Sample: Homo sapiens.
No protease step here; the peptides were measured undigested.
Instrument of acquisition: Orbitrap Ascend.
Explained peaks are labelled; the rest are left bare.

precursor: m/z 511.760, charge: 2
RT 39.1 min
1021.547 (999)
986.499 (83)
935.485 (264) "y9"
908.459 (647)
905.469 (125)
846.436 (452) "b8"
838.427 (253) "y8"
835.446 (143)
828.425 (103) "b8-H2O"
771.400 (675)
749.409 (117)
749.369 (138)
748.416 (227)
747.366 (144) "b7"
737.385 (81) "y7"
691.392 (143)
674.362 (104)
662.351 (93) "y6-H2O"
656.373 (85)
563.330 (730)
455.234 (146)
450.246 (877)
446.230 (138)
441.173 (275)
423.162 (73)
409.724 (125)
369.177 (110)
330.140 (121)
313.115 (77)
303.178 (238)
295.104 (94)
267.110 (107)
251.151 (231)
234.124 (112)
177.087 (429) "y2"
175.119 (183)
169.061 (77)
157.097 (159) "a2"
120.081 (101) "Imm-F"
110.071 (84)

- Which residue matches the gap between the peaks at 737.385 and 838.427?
  The two peaks differ by 101.042; this matches threonine (T), residue mass 101.048.

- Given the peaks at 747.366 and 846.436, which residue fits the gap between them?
  A difference of 99.070 is observed; it matches valine (V), residue mass 99.068.

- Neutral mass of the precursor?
  (m/z − 1.00728) × 2 = 1021.505 Da.

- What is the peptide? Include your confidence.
  SPTGKEFVSA
Certainty: 99%

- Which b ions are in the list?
  b7 and b8.

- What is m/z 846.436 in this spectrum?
  m/z 846.436 is identified as b8, representing the first 8 residues (SPTGKEFV), charge 1+.

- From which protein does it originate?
  DDB1- and CUL4-associated factor 13 (DCAF13, Q9NV06), residues 291 to 300.